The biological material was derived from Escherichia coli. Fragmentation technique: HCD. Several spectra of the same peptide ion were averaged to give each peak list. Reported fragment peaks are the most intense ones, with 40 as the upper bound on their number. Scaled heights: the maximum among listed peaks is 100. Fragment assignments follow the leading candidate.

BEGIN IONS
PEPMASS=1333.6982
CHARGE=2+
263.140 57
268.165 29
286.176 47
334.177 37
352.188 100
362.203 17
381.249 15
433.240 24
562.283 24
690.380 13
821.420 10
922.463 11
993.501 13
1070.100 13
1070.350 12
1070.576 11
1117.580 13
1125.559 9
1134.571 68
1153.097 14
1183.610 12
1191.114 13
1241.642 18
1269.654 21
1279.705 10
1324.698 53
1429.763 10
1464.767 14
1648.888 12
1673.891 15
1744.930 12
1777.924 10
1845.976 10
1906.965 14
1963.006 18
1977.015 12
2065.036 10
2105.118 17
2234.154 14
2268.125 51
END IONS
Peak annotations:
* 268.165 = b3-H2O
* 286.176 = b3
* 362.203 = y4
* 381.249 = b4-H2O
* 433.240 = y5
* 562.283 = y6
* 690.380 = y7
* 821.420 = y8
* 922.463 = y9
* 993.501 = y10
* 1117.580 = b20^2
* 1125.559 = y21-H2O^2
* 1134.571 = y21^2
* 1153.097 = b21^2
* 1191.114 = y22^2
* 1241.642 = y23^2
* 1324.698 = p-H2O^2
* 1429.763 = b13
* 1464.767 = y14
* 1648.888 = y16
* 1673.891 = b15
* 1744.930 = b16
* 1777.924 = y17
* 1845.976 = b17
* 1906.965 = y18
* 1977.015 = b18
* 2105.118 = b19
* 2234.154 = b20
* 2268.125 = y21
Call: LATLPTYEEAIARLMATMKEASAGK
Probability: 99%
Close rivals: nothing close
Chemical formula: C116H196N30O37S2; Theoretical neutral mass: 2665.3819 Da; Explained intensity: 66%; Bond coverage: 15 of 24